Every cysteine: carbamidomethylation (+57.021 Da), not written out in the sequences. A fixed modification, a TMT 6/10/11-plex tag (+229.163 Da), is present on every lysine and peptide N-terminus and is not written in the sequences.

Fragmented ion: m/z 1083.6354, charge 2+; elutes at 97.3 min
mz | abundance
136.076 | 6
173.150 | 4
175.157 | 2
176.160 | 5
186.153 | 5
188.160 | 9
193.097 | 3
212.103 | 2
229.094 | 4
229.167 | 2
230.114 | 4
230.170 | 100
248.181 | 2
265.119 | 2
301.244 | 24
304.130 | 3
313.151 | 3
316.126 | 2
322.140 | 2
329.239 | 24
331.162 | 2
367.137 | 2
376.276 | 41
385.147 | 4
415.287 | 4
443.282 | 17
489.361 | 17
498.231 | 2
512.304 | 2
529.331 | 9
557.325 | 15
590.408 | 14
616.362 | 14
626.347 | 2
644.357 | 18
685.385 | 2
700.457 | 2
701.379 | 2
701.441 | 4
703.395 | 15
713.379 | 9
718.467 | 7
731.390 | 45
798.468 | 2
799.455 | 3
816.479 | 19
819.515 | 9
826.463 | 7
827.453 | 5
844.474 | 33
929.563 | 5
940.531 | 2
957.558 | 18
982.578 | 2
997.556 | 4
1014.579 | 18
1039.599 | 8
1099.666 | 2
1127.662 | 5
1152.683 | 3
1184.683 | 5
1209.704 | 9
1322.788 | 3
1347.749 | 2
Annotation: y(1) +K at 376.28, y(2) +L at 489.36, y(3) +T at 590.41, y(4) +Q at 718.47, y(5) +T at 819.52, y(6) +Y at 982.58, y(7) +G at 1039.60, y(8) +L at 1152.68, y(9) +G at 1209.70, y(10) +I at 1322.79, b(1) +V at 329.24, b(2) +N at 443.28, b(3) +N at 557.33, b(4) +S at 644.36, b(5) +S at 731.39, b(6) +L at 844.47, b(7) +I at 957.56, b(8) +G at 1014.58, b(9) +L at 1127.66, b(10) +G at 1184.68, b(11) +Y at 1347.75, y(4)-H2O at 700.46, y(4)-NH3 at 701.44, b(4)-H2O at 626.35, b(5)-H2O at 713.38, b(6)-H2O at 826.46, b(6)-NH3 at 827.45, b(7)-NH3 at 940.53, b(8)-NH3 at 997.56, a(1) at 301.24, a(2) at 415.29, a(3) at 529.33, a(4) at 616.36, a(5) at 703.40, a(6) at 816.48, a(7) at 929.56, a(9) at 1099.67, internal-TQ-H2O at 212.10, internal-NN at 229.09, internal-TQ at 230.11, internal-YT at 265.12, internal-GYT-H2O at 304.13, internal-TQT-H2O at 313.15, internal-NNS at 316.13, internal-GYT at 322.14, internal-TQT at 331.16, imm. Y at 136.08, tag ion at 230.17
Possible identities:
#1 VNNSSLIGLGYTQTLK (prob. 0.99)
PTMs: only the fixed ones | Calculated monoisotopic mass: 2165.2462 Da | Error: +4.7 ppm | Cleavages seen: 15 of 15 | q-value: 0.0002

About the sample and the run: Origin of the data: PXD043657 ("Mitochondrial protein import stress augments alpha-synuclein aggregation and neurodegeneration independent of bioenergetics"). The sample is from Mus musculus. The proteins were cleaved with trypsin. Mass spectrometer: Orbitrap Fusion Lumos.